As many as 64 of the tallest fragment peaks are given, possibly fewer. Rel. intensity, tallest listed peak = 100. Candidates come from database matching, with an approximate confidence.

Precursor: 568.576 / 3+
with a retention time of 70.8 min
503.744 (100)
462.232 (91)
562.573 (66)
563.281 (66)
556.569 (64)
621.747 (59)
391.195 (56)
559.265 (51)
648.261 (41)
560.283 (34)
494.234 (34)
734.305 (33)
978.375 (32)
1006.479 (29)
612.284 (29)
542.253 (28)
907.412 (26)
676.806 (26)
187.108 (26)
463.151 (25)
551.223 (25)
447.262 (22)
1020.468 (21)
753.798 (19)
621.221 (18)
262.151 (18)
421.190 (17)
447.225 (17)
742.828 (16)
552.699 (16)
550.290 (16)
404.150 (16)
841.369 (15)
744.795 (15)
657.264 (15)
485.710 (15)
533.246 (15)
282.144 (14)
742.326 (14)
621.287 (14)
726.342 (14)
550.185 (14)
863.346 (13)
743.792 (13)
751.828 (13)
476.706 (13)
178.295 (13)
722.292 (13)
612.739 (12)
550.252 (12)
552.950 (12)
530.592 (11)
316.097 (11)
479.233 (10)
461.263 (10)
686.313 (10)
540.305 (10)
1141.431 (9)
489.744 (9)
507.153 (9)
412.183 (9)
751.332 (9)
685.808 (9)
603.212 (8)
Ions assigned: 262.151 y2+, 391.195 y3+, 462.232 y4+, 563.281 y5+, 282.144 y5++, 726.342 y6+, 841.369 y7+, 421.190 y7++, 485.710 y8++, 542.253 y9++, 621.287 y11++, 685.808 y12++, 751.332 y13++, 463.151 b4+, 550.185 b5+, 621.221 b6+, 734.305 b7+, 863.346 b8+, 978.375 b9+, 1141.431 b10+, 412.183 y7-H2O++, 476.706 y8-H2O++, 533.246 y9-H2O++, 612.284 y11-H2O++, 676.806 y12-H2O++, 742.326 y13-H2O++, 316.097 b3-H2O+, 603.212 b6-H2O+, 562.573 parent-H2O+++, 686.313 y12++ iso1, 742.828 y13-H2O++ iso1, 751.828 y13++ iso1
Best hit: DSMESALEDYTAESR [99%]
Mods: none | Calculated monoisotopic mass: 1702.6992 Da | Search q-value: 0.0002 | Taxon: Mus musculus | Measured neutral mass: 1702.706 Da

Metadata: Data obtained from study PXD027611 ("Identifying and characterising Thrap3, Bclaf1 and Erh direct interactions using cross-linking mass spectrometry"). Sample origin: Mus musculus. The sample: strain: mouse embryonic stem cells; material: nuclear extract; treatment: DSSO cross-linking; extract: anti-ARID1A immunoprecipitation, high-pH reversed-phase fractionated. Enzyme used for proteolysis: trypsin. Instrument: Orbitrap Fusion Lumos (fragmentation by CID).